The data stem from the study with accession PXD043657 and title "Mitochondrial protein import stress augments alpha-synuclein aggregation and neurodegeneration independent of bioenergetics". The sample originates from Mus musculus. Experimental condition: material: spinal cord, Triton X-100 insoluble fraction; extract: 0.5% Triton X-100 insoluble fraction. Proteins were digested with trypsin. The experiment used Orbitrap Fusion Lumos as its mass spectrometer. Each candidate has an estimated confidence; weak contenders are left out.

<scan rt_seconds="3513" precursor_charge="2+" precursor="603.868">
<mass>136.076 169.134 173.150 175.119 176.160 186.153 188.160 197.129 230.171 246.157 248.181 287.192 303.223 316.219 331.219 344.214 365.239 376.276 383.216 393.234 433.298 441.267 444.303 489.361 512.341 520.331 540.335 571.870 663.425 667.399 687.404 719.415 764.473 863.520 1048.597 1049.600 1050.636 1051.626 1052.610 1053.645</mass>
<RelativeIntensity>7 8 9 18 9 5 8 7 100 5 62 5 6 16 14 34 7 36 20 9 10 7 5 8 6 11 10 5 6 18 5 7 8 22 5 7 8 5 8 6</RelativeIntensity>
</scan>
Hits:
  [TMT6plex]-NPVFSGK[TMT6plex] (0.99)
Modifications: a TMT 6/10/11-plex tag on the N-terminus and a TMT 6/10/11-plex tag on K7
Share of listed intensity explained: 50%
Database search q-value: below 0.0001
Protein: G protein-regulated inducer of neurite outgrowth 1 (Gprin1, Q3UNH4)
Taxon: Mus musculus
Residues the ladder does not order: none
Peak annotations: 376.28 = y1, 433.30 = y2, 520.33 = y3, 667.40 = y4, 863.52 = y6, 344.21 = b1, 441.27 = b2, 540.34 = b3, 687.40 = b4, 316.22 = a1, 512.34 = a3, 230.17 = cleaved tag